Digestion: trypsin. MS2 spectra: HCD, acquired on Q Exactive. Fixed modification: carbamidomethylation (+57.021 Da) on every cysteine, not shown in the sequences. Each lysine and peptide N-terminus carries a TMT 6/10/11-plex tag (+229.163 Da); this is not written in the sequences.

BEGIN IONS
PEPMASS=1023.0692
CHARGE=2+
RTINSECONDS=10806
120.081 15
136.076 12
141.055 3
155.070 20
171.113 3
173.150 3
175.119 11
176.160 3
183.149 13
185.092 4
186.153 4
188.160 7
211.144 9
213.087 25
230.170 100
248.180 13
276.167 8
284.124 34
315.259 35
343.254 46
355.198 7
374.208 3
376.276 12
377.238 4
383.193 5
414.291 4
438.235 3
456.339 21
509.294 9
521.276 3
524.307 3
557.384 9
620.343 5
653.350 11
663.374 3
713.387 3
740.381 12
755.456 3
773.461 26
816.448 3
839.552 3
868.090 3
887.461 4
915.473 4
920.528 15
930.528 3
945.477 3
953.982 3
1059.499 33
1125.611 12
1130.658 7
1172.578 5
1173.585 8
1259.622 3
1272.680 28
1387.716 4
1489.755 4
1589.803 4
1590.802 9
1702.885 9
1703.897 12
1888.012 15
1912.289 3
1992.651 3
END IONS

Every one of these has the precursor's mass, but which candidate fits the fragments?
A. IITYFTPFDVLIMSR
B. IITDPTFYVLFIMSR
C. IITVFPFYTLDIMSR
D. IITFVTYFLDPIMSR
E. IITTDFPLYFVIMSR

E fits best. How many b and y ions does each candidate match? 6 for A, 7 for B, 6 for C, 6 for D and 13 for E.

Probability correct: 0.99
What each peak is: 120.08 [imm(F)], 136.08 [imm(Y)], 175.12 [y1], 230.17 [tag ion], 315.26 [a1], 343.25 [b1], 374.21 [internal PLY], 456.34 [b2], 521.28 [internal FPLY], 557.38 [b3], 620.34 [internal PLYFV], 755.46 [b5-H2O], 773.46 [b5], 915.47 [y7], 920.53 [b6], 1125.61 [y9], 1130.66 [b8], 1272.68 [y10], 1387.72 [y11], 1589.80 [y13], 1702.89 [y14], 1703.90 [y14 isotope]